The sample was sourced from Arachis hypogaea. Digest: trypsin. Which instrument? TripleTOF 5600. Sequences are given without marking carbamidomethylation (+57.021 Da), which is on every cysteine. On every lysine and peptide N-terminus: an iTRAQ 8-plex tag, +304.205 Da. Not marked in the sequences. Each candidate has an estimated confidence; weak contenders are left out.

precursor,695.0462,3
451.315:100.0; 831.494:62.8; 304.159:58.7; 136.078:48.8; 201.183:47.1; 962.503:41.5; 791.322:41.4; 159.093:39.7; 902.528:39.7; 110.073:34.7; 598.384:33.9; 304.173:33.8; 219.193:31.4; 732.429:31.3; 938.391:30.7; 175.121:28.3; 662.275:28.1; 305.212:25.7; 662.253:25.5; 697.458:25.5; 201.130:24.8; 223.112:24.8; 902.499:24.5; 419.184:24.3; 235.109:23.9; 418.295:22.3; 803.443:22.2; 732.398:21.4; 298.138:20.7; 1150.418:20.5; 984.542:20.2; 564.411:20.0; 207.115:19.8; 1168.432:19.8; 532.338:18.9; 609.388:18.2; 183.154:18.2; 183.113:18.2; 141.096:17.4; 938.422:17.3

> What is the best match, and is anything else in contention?
#1 LNEAVMHFGESIK (confidence 99%)

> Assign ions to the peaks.
| m/z | ion |
|---|---|
| 110.073 | H immonium |
| 305.212 | cleaved tag |
| 418.295 | b1 |
| 451.315 | y1 |
| 532.338 | b2 |
| 564.411 | y2 |
| 732.429 | b4 |
| 831.494 | b5 |

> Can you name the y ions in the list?
y1 and y2.

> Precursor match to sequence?
The deviation from the calculated m/z of 695.0537 is -10.8 ppm.

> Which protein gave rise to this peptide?
Cyanate hydratase (CYN, A0A445C853), residues 92 to 104.